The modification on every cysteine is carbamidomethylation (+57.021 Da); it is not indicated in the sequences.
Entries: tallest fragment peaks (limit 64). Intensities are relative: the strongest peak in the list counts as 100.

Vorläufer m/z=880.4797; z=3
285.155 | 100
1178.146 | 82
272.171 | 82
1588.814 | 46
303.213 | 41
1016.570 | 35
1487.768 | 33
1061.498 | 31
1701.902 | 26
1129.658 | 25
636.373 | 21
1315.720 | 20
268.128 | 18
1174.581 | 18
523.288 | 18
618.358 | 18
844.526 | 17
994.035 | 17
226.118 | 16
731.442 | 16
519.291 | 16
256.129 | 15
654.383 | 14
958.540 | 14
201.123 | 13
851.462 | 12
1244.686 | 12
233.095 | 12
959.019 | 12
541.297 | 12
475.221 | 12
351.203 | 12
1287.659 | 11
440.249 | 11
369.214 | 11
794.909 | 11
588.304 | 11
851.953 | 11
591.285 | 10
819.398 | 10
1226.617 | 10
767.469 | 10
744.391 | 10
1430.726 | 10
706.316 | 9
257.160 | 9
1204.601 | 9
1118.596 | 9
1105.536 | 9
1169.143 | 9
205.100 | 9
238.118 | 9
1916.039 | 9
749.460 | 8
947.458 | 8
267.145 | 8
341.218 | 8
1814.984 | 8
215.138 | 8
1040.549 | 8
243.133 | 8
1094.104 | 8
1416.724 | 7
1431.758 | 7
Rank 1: NGIPASIATLLTGDADIGDILVTDKR
Probability: 99%
Formula: C114H195N31O40
Bonds covered: 18 of 25
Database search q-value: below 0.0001
Order taken from the database: N1-I3, P4-A5, S6-I7, G18-D19, T23-D24, K25-R26
Assignments:
285.155	b3
1178.146	y23²⁺
1588.814	y15
303.213	y2
1016.570	y9
1487.768	y14
1701.902	y16
1129.658	y10
1315.720	y12
268.128	b3-NH3
618.358	y5
844.526	y7
994.035	y19²⁺
731.442	y6
519.291	y4
256.129	int PAS
958.540	y18²⁺
201.123	int SI
851.462	y16²⁺
1244.686	y11
541.297	int PASIAT
440.249	int PASIA
369.214	int IPAS
794.909	y15²⁺
744.391	y14²⁺
1430.726	y13
257.160	a3
1169.143	y23-H2O²⁺
238.118	int PAS-H2O
1916.039	y18
267.145	b3-H2O
1814.984	y17
215.138	int TL
1094.104	y21²⁺
Looks chimeric with: TMLELINQLDGFDPR [z=2] - b2 233.095, y2 272.171, b4 475.221, b5 588.304, y5 591.285, y6 706.316, y7 819.398, y8 947.458, y9 1061.498, y10 1174.581

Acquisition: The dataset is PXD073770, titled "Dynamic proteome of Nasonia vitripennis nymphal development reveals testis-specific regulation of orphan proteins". Sample: Nasonia vitripennis. Digestion was done with trypsin. Instrument = Q Exactive HF.